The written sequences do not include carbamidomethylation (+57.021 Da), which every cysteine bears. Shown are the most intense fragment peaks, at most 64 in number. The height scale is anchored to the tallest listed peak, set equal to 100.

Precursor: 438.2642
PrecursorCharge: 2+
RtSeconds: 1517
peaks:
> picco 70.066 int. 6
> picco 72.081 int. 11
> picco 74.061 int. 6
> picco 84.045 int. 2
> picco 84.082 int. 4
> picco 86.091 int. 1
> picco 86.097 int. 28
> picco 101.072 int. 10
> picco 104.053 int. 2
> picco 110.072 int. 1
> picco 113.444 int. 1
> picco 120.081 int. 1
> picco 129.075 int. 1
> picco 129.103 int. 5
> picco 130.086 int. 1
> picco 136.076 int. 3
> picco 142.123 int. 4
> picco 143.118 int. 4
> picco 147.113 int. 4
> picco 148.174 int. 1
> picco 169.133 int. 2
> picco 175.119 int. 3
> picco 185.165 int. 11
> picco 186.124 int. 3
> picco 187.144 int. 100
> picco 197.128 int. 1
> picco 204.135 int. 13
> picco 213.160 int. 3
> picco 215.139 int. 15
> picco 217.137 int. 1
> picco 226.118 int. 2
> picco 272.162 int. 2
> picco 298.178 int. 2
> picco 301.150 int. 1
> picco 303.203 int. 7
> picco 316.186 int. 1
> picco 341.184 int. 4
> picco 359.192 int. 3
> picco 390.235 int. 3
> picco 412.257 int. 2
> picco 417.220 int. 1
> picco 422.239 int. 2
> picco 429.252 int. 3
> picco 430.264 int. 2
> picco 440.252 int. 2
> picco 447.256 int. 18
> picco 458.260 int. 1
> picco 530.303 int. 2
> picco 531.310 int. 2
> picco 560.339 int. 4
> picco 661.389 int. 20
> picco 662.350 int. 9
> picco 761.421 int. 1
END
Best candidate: TITIGSVGK (99%)
Elemental formula: C38H70N10O13
Calculated mass: 874.5124 Da
Precursor error: +1.7 ppm
Cleavages seen: 7 of 8
Observed mass: 874.514 Da
Order not shown by the fragments: T1-I2
Peak assignments: a2 (187.144); Imm-L/I (86.097); y7 (661.389); y5 (447.256); b2 (215.139); y2 (204.135); Imm-V (72.081); y3 (303.203); a1 (74.061); y1-H2O (129.103); y6 (560.339); Imm-K-NH3 (84.082); y1 (147.113); y2-H2O (186.124); int TIGS (359.192); y4 (390.235); b3-H2O (298.178); y6-NH3++ (272.162); y1-NH3 (130.086); b3 (316.186); int GSVG (301.150); b2-H2O (197.128)

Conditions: Taxonomy: Trichuris suis. Digestion of the proteins employed trypsin. Spectra were acquired on Q Exactive.